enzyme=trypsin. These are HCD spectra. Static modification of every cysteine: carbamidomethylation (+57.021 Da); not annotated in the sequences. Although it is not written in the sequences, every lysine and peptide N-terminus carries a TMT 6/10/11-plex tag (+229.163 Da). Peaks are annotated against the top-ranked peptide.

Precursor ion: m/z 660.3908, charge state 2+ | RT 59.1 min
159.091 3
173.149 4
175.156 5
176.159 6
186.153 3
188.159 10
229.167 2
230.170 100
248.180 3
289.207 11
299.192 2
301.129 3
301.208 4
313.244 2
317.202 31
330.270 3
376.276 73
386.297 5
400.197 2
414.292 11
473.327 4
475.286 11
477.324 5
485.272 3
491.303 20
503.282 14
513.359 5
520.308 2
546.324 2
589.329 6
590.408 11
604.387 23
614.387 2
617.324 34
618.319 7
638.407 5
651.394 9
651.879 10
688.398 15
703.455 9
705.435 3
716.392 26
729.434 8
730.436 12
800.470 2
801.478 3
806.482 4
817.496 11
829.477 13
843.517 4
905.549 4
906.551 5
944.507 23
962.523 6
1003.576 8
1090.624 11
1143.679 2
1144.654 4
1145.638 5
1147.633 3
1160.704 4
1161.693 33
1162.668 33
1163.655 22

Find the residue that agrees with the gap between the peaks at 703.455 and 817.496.
A residue mass of 114.043, that of asparagine (N), matches the observed gap of 114.041.

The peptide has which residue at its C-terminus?
Lysine [K].

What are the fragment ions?
159.091 [W immonium] | 230.170 [tag ion] | 289.207 [a1] | 301.129 [WN internal] | 317.202 [b1] | 376.276 [y1] | 400.197 [WNV internal] | 475.286 [a2] | 485.272 [b2-H2O] | 491.303 [y2] | 503.282 [b2] | 589.329 [a3] | 604.387 [y3] | 617.324 [b3] | 651.879 [precursor-NH3++] | 688.398 [a4] | 703.455 [y4] | 716.392 [b4] | 800.470 [y5-NH3] | 801.478 [a5] | 817.496 [y5] | 829.477 [b5] | 944.507 [b6] | 1003.576 [y6]

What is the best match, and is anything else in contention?
1) SWNVIDK [very high, 99%]

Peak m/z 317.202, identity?
The signal at m/z 317.202 corresponds to b1, namely the first residue (S), charge 1+.

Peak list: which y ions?
y1, y2, y3, y4, y5 and y6.

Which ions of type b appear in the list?
b1, b2, b3, b4, b5 and b6.

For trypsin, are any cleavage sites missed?
None present.